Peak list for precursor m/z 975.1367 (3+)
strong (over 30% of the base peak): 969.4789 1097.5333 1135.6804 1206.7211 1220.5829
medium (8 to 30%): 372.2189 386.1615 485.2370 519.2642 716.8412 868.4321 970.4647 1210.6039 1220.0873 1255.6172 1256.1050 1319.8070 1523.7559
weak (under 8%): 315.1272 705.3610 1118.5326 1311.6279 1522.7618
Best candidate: VGADAAWQDSKGQSPNTLQTYSVWASR (highly likely, 90%)
Modifications: none | Elemental formula: C127H191N37O43 | Matched intensity: 52% | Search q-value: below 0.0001 | From protein: DUF560 domain-containing protein (PP_5587, A0A140FWD5) | Location: 304-330 | Residues the ladder does not order: V1-A5, W7-S14, P15-T17, S22-V23, W24-R27
Annotated peaks:
| m/z | ion |
|---|---|
| 1097.5333 | y9+ |
| 969.4789 | y8+ |
| 1220.5829 | y21++ M+1 |
| 1220.0873 | y21++ |
| 519.2642 | y4+ |
| 485.2370 | b6+ |
| 868.4321 | y7+ |
| 1210.6039 | y10+ |
| 1523.7559 | y13+ M+1 |
| 1255.6172 | y22++ |
| 705.3610 | y6+ |
| 1522.7618 | y13+ |
| 315.1272 | internal-GADA |
| 1118.5326 | y20-NH3++ |

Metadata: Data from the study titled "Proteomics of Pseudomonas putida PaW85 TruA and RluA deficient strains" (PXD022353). Source organism: Pseudomonas putida KT2440. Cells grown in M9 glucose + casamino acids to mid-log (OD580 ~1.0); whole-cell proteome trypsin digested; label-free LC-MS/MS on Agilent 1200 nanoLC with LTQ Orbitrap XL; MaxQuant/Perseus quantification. Conditions of this sample: strain: PaW85 (KT2440 isogenic); material: whole cells; genotype: wild type; medium: M9 glucose + casamino acids; time: mid-log phase. Digest: trypsin. Instrument used: LTQ Orbitrap XL.